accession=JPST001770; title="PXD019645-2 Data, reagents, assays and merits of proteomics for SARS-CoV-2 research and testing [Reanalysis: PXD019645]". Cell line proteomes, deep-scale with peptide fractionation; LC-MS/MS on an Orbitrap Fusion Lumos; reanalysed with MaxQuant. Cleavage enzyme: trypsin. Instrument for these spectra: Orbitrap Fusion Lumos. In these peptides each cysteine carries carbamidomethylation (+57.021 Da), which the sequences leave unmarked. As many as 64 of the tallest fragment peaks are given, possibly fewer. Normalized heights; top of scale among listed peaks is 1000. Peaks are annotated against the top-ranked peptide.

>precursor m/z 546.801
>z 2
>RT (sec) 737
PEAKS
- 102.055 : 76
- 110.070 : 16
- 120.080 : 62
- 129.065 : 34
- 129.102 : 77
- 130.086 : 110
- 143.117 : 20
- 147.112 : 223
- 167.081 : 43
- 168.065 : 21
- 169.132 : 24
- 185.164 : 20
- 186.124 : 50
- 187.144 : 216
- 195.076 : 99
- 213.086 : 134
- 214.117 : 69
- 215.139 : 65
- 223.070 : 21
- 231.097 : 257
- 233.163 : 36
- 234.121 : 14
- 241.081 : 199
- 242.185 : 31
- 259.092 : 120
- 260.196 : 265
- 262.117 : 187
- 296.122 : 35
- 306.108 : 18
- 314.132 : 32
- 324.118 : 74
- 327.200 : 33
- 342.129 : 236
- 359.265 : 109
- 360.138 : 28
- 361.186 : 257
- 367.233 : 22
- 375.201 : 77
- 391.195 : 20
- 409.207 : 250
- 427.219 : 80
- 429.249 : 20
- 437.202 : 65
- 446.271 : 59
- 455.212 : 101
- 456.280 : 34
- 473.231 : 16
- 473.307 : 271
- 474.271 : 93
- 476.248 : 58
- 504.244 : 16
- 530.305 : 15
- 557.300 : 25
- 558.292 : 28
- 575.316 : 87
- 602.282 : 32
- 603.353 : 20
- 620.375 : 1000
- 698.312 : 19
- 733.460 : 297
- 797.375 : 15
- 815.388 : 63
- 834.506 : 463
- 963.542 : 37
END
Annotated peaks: y5+ = 620.375 | y7+ = 834.506 | y6+ = 733.460 | y4+ = 473.307 | y2+ = 260.196 | internal FNV = 361.186 | a2+ = 231.097 | b3-H2O+ = 342.129 | y1+ = 147.112 | internal TL-CO = 187.144 | b2-H2O+ = 241.081 | internal FN = 262.117 | b2+ = 259.092 | y1-NH3+ = 130.086 | y3+ = 359.265 | b4-H2O+ = 455.212 | internal LFNV = 474.271 | y1-H2O+ = 129.102 | internal LFN = 375.201 | a1+ = 102.055 | internal NV = 214.117 | internal TL = 215.139 | b7-H2O+ = 815.388 | Imm-F = 120.080 | internal TLFN = 476.248 | internal NV-CO = 186.124 | y8+ = 963.542 | y4-NH3+ = 456.280 | internal NVI = 327.200 | b5-H2O+ = 602.282 | y2-H2O+ = 242.185 | b3+ = 360.138 | y6++ = 367.233 | y5-NH3+ = 603.353 | internal FN-CO = 234.121
Proposed sequence: EETLFNVIK
Match confidence: very strong
PTMs: none | Calculated monoisotopic mass: 1091.5863 Da | Measured neutral mass: 1091.587 Da